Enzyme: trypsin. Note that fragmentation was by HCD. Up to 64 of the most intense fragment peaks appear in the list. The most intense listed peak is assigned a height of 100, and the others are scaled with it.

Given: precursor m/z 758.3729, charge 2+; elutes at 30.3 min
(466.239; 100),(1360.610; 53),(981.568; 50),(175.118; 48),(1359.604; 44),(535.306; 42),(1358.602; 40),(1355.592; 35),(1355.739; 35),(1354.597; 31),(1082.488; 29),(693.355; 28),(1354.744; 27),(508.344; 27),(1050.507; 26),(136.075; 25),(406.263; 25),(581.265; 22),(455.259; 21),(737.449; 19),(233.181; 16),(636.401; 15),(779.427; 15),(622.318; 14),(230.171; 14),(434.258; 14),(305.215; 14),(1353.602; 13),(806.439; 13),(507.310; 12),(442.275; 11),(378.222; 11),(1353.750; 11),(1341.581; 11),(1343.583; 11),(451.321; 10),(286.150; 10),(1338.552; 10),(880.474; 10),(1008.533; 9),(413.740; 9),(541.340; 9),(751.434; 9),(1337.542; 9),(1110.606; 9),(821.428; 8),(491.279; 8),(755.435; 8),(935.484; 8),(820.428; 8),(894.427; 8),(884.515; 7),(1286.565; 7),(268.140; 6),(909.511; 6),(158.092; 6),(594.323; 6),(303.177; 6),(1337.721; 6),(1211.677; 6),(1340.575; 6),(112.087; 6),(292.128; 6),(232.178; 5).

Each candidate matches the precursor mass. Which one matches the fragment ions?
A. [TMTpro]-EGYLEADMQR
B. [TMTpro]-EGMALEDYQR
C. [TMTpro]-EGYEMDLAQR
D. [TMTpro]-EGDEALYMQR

[TMTpro]-EGMALEDYQR, option B.

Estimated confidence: 99%
Fragment annotation: 175.118 y1; 303.177 y2; 466.239 y3; 581.265 y4; 894.427 y7; 1082.488 y9; 434.258 b1; 491.279 b2; 622.318 b3; 693.355 b4; 806.439 b5; 935.484 b6; 1050.507 b7; 158.092 y1-NH3; 286.150 y2-NH3; 406.263 a1; 594.323 a3; 112.087 imm R-NH3; 136.075 imm Y; 305.215 intact tag
Another precursor seems to contribute: [TMTpro]-TEPFTQGK[TMTpro]/2 at m/z 758.44, with 451.321 y1; 508.344 y2; 535.306 b2; 636.401 y3; 737.449 y4; 779.427 b4; 880.474 b5; 884.515 y5; 981.568 y6; 1008.533 b6; 1110.606 y7